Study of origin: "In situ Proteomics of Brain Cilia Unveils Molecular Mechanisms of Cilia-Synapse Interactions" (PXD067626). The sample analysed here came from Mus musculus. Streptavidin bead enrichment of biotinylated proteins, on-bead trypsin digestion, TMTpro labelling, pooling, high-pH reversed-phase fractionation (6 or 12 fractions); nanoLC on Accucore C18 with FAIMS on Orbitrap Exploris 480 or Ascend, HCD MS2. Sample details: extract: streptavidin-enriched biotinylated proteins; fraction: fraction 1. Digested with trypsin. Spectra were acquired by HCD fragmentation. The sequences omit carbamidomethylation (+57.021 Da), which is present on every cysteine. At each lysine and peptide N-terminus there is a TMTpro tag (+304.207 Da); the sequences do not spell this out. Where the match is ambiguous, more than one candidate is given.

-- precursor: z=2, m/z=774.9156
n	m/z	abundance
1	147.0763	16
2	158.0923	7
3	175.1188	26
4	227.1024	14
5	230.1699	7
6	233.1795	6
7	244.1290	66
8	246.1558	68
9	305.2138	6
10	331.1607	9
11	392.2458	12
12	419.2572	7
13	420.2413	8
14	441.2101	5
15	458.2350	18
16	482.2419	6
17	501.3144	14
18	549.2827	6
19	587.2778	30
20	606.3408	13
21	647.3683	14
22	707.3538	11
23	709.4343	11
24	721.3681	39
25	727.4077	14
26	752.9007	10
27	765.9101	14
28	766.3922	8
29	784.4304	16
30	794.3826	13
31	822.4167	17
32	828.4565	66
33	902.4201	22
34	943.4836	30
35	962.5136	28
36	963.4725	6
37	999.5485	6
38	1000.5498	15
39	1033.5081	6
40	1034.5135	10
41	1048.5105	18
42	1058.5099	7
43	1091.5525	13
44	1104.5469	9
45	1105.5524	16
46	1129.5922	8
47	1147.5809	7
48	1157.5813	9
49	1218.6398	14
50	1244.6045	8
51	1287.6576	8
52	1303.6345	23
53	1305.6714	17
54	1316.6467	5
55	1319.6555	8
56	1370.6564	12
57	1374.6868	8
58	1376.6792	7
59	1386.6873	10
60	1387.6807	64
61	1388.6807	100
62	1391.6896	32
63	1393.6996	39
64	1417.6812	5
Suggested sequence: SVDDTPEVLNR
Est. probability: 99%
Modified residues: only the fixed ones; Formula: C59[13C]7H110N16[15N]2O24; Intensity explained: 27%; Cleavages seen: 8 of 10; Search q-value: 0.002; Neutral mass: 1547.817 Da; Order not shown by the fragments: P6-E7, L9-N10
Peak assignments:
828.4565,y7
721.3681,b4
943.4836,y8
175.1188,y1
1048.5105,b7
822.4167,b5
501.3144,y4
765.9101,precursor-H2O 2+
727.4077,y6
606.3408,b3
392.2458,b1
1157.5813,y10
766.3922,precursor-NH3 2+
1147.5809,b8
1058.5099,y9
158.0923,y1-NH3
305.2138,whole tag